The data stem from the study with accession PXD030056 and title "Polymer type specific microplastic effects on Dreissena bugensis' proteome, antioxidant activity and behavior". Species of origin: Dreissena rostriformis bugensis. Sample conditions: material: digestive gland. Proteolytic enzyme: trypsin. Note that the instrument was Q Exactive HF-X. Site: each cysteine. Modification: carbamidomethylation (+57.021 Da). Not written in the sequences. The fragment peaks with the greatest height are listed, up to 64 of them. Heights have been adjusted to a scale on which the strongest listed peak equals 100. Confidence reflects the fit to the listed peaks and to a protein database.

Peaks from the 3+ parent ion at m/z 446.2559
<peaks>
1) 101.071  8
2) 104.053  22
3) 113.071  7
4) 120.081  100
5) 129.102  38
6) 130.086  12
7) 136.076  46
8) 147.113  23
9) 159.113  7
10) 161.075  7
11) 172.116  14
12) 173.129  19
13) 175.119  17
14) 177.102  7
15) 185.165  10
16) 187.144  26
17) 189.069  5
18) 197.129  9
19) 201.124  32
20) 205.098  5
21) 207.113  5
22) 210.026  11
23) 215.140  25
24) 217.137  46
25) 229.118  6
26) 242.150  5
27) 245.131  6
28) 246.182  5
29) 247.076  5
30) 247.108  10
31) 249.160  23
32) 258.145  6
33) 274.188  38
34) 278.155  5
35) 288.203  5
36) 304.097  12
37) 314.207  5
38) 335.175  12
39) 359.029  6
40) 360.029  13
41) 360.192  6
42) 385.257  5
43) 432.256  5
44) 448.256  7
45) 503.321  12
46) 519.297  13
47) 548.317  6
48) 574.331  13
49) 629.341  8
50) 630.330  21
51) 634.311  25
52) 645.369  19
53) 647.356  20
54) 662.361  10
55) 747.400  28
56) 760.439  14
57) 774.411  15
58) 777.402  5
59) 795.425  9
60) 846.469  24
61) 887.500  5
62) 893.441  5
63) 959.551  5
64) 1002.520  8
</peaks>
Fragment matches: [(129.102, "y1-H2O"), (130.086, "y1-NH3"), (136.076, "immonium Y"), (147.113, "y1"), (249.160, "a2"), (258.145, "y2-H2O"), (314.207, "internal-TLV"), (360.192, "b3-H2O"), (432.256, "y3"), (634.311, "y5"), (747.400, "y6"), (846.469, "y7"), (959.551, "y8")]
Best hit: LYTLVISDREK - 95%
PTMs: none
Chemical formula: C60H101N15O19
Calculated monoisotopic mass: 1335.7398 Da
Share of listed intensity explained: 26%
Cleavages seen: 6 of 10
Specificity: one end was not made by the enzyme
Order not fixed by the main ion series: L1-T3, S7-D8, R9-E10